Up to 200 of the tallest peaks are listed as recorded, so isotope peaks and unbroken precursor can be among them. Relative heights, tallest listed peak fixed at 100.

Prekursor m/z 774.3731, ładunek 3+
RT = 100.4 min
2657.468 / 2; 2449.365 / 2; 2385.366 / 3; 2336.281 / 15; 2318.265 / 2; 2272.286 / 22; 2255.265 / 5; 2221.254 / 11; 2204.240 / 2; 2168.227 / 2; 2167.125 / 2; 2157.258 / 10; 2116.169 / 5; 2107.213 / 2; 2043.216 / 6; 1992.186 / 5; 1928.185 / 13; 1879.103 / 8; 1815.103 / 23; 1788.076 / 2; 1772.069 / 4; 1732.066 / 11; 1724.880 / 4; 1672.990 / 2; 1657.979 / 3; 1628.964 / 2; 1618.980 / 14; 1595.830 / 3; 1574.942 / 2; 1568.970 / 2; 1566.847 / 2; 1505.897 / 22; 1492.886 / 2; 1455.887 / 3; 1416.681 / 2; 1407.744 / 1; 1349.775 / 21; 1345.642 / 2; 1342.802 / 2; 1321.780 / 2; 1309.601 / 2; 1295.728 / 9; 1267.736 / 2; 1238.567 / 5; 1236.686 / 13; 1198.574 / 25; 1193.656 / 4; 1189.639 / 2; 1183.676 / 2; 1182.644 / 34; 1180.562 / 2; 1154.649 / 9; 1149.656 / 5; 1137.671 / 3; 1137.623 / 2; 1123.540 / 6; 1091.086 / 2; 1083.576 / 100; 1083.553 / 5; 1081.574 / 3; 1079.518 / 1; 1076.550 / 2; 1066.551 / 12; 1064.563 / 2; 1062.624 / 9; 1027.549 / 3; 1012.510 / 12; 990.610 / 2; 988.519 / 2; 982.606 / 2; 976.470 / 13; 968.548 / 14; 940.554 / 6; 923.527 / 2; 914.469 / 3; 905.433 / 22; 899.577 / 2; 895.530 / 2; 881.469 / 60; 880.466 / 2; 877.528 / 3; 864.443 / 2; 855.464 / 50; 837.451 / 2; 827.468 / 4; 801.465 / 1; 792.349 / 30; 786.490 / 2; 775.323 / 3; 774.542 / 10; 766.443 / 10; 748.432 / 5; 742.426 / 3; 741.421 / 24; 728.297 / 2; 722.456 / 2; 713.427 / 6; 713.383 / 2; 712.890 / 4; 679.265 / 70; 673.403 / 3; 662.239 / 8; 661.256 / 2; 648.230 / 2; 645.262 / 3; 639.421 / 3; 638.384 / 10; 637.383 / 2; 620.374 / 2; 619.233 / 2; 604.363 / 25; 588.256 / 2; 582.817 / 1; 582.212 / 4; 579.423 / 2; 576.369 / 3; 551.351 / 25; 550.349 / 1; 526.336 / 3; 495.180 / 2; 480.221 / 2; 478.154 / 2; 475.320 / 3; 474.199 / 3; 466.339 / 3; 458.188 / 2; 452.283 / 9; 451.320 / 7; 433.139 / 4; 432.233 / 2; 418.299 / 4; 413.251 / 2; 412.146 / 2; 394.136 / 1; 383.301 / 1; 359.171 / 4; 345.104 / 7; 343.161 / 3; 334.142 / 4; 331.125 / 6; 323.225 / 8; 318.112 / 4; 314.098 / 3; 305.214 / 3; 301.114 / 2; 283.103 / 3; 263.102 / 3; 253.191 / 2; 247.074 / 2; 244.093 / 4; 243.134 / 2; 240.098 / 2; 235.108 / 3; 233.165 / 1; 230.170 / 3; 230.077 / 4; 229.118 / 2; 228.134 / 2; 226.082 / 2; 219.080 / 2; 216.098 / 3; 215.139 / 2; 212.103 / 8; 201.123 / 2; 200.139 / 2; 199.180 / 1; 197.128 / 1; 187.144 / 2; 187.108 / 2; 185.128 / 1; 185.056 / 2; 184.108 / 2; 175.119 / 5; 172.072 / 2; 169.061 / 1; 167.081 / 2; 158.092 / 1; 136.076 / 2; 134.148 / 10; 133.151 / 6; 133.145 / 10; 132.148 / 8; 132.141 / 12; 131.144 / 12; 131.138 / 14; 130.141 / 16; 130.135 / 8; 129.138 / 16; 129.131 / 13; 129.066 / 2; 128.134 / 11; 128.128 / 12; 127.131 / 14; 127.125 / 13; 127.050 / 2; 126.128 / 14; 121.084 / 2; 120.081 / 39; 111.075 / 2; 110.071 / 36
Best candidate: (tmtpro)-FVSQDMADFAILPSC(cam)C(cam)R [almost certain]
Modified residues: a TMTpro tag on the N-terminus, carbamidomethylation on C15 and carbamidomethylation on C16 | Chemical formula: C94[13C]7H158N24[15N]2O30S3 | Share of listed intensity explained: 42% | Bonds covered: 15 of 16 | Protein match: P2X purinoceptor 7 (P2rx7, Q64663) | Protein's organism: Rattus norvegicus | Order not fixed by the main ion series: none
Fragment matches: 120.08 (immonium F) | 121.08 (immonium F+i) | 126.13 (reporter) | 127.13 (reporter) | 127.13 (reporter) | 128.13 (reporter) | 128.13 (reporter) | 129.13 (reporter) | 129.14 (reporter) | 130.14 (reporter) | 130.14 (reporter) | 131.14 (reporter) | 131.14 (reporter) | 132.14 (reporter) | 132.15 (reporter) | 133.15 (reporter) | 133.15 (reporter) | 134.15 (reporter) | 158.09 (y1-NH3) | 175.12 (y1) | 305.21 (tag ion) | 318.11 (internal DMA) | 331.13 (internal SQD) | 334.14 (internal ADF) | 433.14 (internal DMAD) | 452.28 (b1) | 478.15 (y3-NH3) | 480.22 (y8-NH3^2) | 495.18 (y3) | 551.35 (b2) | 582.21 (y4) | 620.37 (b3-H2O) | 638.38 (b3) | 661.26 (y5-H2O) | 662.24 (y5-NH3) | 679.27 (y5) | 748.43 (b4-H2O) | 766.44 (b4) | 792.35 (y6) | 864.44 (b5-NH3) | 881.47 (b5) | 905.43 (y7) | 976.47 (y8) | 1012.51 (b6) | 1083.55 (b7) | 1123.54 (y9) | 1180.56 (b8-H2O) | 1198.57 (b8) | 1238.57 (y10) | 1309.60 (y11) | 1345.64 (b9) | 1416.68 (b10)

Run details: Derived from Rattus norvegicus. Sample details: material: hippocampus; time: young adult (8 weeks old at start); tmt mix: ethanol gavage and water gavage rats; fraction: 7. The protease here was trypsin. The mass spectrometer was Q Exactive HF.